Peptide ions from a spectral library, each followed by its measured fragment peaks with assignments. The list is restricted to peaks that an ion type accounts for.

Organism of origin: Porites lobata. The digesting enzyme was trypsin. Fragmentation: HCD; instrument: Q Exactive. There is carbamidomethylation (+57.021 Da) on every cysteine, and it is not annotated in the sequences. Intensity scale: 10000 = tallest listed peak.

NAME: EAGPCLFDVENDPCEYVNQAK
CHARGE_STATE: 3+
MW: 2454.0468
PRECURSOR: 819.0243
• [218.150,1610] [y2]
• [387.134,2247] [int PCE]
• [460.251,4696] [y4]
• [497.182,2198] [b5-H2O]
• [554.758,10000] [y9++]
• [559.320,2952] [y5]
• [610.266,1489] [b6-H2O]
• [628.276,1918] [b6]
• [722.383,3966] [y6]
• [851.425,3935] [y7]
• [890.371,1548] [b8]
• [989.442,1751] [b9]
• [1011.456,2753] [y8]
• [1108.509,7563] [y9]
$$$$
How sure: secure

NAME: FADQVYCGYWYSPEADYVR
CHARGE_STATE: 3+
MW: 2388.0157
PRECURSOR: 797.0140
• [175.119,1305] [y1]
• [185.092,437] [int SP]
• [191.118,906] [a2]
• [199.108,784] [int PE-CO]
• [200.139,434] [int QV-CO]
• [219.113,856] [b2]
• [227.103,994] [int PE]
• [228.134,508] [int QV]
• [244.093,1007] [int DQ]
• [274.187,440] [y2]
• [298.140,435] [int PEA]
• [315.130,420] [int ADQ]
• [322.155,1037] [int YW-CO]
• [324.101,508] [int YC]
• [334.140,842] [b3]
• [343.161,584] [int DQV]
• [350.151,602] [int YW]
• [381.123,1360] [int YCG]
• [425.209,4761] [y7++]
• [437.184,404] [int WYS]
• [437.251,2434] [y3]
• [462.198,692] [b4]
• [468.725,1176] [y8++]
• [533.273,473] [a5]
• [552.279,789] [y4]
• [561.266,978] [b5]
• [567.201,402] [int CGYW]
• [623.315,3601] [y5]
• [734.348,410] [y6-H2O]
• [752.357,1986] [y6]
• [849.410,10000] [y7]
• [936.442,6353] [y8]
• [941.381,741] [b8]
• [1081.494,508] [y9-H2O]
• [1099.506,4099] [y9]
• [1104.446,1217] [b9]
• [1285.586,1201] [y10]
• [1290.523,714] [b10]
$$$$
How sure: secure